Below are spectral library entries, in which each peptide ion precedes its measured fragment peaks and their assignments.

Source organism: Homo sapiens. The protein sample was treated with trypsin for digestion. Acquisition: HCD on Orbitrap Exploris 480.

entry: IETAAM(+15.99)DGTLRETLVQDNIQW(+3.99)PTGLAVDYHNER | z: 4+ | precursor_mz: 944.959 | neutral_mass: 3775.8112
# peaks
peak 146.060 96
peak 173.092 111 "int. TA"
peak 174.055 103
peak 215.139 577 "a2"
peak 227.291 552
peak 227.299 999
peak 228.134 71 "int. VQ"
peak 230.078 73 "int. DN"
peak 243.134 705 "b2"
peak 319.140 100 "int. QW(+3.99)"
peak 343.162 84 "int. VQD"
peak 344.182 181 "b3"
peak 397.209 105 "b4-H2O"
peak 415.220 72 "b4"
peak 454.194 80
peak 471.219 107 "int. QDNI"
peak 630.311 71
peak 677.333 108 "y12-H2O^2"
peak 686.336 446 "y12^2"
peak 686.838 481 "y12^2 isotope"
peak 694.330 125 "b13-H2O^2"
peak 703.337 86 "b13^2"
peak 715.376 70
peak 718.327 173 "y5"
peak 743.862 72
peak 750.874 112 "b14-H2O^2"
peak 772.862 106 "y13-NH3^2"
peak 781.377 228 "y13^2"
peak 833.354 186 "y6"
peak 836.891 140 "y14-NH3^2"
peak 845.403 179 "y14^2"
peak 845.905 252 "y14^2 isotope"
peak 866.912 84
peak 880.673 78
peak 901.948 77 "y15^2"
peak 902.448 101 "y15^2 isotope"
peak 923.958 83
peak 932.421 158 "y7"
peak 936.457 154
peak 940.708 284 "prec-NH3^4"
peak 940.958 206 "prec-NH3^4 isotope"
peak 958.968 165 "y16^2"
peak 987.976 81 "b18^2"
peak 988.477 224
peak 1003.461 380 "y8"
peak 1010.845 95
peak 1016.481 102 "y17^2"
peak 1016.982 183 "y17^2 isotope"
peak 1049.183 109
peak 1062.485 78
peak 1072.000 126 "y18-NH3^2"
peak 1080.510 180 "y18^2"
peak 1097.859 78 "y28^3"
peak 1100.042 73 "b20-NH3^2"
peak 1109.047 133
peak 1116.202 148
peak 1121.542 98 "y29^3"
peak 1130.043 134 "y19^2"
peak 1145.220 124 "y30^3"
peak 1157.570 80 "b11-H2O"
peak 1173.231 110
peak 1173.564 295 "y10"
peak 1178.901 394 "y31^3"
peak 1186.218 71
P(correct): 0.90

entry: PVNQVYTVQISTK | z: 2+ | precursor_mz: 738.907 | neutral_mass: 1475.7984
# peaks
peak 126.681 30
peak 128.107 32
peak 129.102 70 "y1-H2O"
peak 136.076 85 "imm. Y"
peak 147.113 28 "y1"
peak 166.484 29
peak 169.133 282 "a2"
peak 173.092 30
peak 173.128 27 "int. TV-CO"
peak 176.919 27
peak 181.526 28
peak 183.829 25
peak 197.128 185 "b2"
peak 200.800 25
peak 201.124 32 "int. TV"
peak 206.530 27
peak 206.540 25
peak 208.316 24
peak 223.790 25
peak 227.296 999
peak 227.303 42
peak 231.067 27
peak 243.109 106 "int. NQ"
peak 248.160 29 "y2"
peak 277.235 24
peak 302.545 29
peak 311.171 69 "b3"
peak 329.182 35 "int. TVQ"
peak 335.193 92 "y3"
peak 342.177 44 "int. VNQ"
peak 352.078 24
peak 365.386 28
peak 394.715 31
peak 422.203 34 "b4-NH3"
peak 439.230 134 "b4"
peak 448.277 30 "y4"
peak 451.184 27
peak 510.305 46 "a5"
peak 515.364 29
peak 521.273 39 "b5-NH3"
peak 534.589 26
peak 538.299 120 "b5"
peak 576.336 82 "y5"
peak 583.633 27
peak 597.352 25
peak 627.331 27
peak 675.406 38 "y6"
peak 695.371 30
peak 713.432 34
peak 730.895 50
peak 776.452 72 "y7"
peak 813.943 30
peak 875.081 30
peak 878.970 46
peak 880.894 35
peak 886.726 28
peak 917.432 42
peak 922.876 43
peak 925.584 30
peak 939.513 361 "y8"
peak 943.489 33
peak 1029.537 38 "b9"
peak 1038.582 152 "y9"
peak 1166.643 58 "y10"
P(correct): 0.99